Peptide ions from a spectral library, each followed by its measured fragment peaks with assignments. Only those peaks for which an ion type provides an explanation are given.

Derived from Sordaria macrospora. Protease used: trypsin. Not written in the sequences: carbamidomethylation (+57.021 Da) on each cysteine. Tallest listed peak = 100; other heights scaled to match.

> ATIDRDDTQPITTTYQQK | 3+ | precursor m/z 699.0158
147.113	3	y1
173.092	9	b2
183.149	35	PI-CO internal
211.144	11	PI internal
257.161	3	y2-H2O
258.145	5	y2-NH3
268.165	3	b3-H2O
275.170	5	y2
292.130	4	YQ internal
294.180	2	PIT-H2O internal
312.192	8	PIT internal
385.221	6	y3-H2O
386.203	9	y3-NH3
393.178	2	TYQ internal
403.231	4	y3
444.709	3	b8 2+
566.295	14	y4
667.344	16	y5
751.361	2	y6-NH3
768.389	24	y6
787.359	19	b7
852.407	6	y7-NH3
869.437	80	y7
870.399	2	b8-H2O
888.406	20	b8
905.430	10	y15 2+
982.523	10	y8
988.474	18	a9
998.448	17	b9-H2O
1016.464	100	b9
1061.554	7	y9-H2O
1079.572	54	y9
Confidence in the match: 99%